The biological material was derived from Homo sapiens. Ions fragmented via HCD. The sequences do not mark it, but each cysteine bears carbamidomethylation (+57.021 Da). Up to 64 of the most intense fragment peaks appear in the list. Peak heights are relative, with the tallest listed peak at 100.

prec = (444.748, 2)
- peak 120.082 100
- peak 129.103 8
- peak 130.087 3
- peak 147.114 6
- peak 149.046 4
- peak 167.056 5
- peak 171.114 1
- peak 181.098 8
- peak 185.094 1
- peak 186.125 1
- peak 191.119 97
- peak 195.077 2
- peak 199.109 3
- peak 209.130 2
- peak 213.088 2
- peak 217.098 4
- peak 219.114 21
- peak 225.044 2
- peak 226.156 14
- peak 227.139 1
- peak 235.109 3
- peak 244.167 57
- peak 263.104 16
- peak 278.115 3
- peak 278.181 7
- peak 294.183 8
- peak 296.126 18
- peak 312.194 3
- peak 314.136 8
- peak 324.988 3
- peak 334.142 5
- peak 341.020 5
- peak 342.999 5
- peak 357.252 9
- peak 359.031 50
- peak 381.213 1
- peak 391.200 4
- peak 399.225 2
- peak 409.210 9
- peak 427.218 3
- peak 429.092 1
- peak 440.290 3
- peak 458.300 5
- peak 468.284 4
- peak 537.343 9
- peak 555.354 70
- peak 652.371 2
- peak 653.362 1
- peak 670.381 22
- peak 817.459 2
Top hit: AFDPTLPK, 99%
Modifications: none | Monoisotopic mass: 887.4753 Da | Share of listed intensity explained: 82% | Bonds covered: 7 of 7 | Stretches of unproven order: none
Annotated peaks: 120.08 = imm F; 191.12 = a2; 555.35 = y5; 244.17 = y2; 670.38 = y6; 219.11 = b2; 296.13 = int(DPT-H2O); 263.10 = int(FD); 226.16 = y2-H2O; 357.25 = y3; 537.34 = y5-H2O; 314.14 = int(DPT); 181.10 = int(PT-H2O); 129.10 = y1-H2O; 294.18 = int(PTL-H2O); 278.18 = y5^2+; 147.11 = y1; 458.30 = y4; 334.14 = b3; 312.19 = int(PTL); 235.11 = int(FD-CO); 199.11 = int(PT); 130.09 = y1-NH3; 440.29 = y4-H2O; 652.37 = y6-H2O; 213.09 = int(DP); 817.46 = y7; 185.09 = int(DP-CO); 171.11 = int(PT-CO); 227.14 = y2-NH3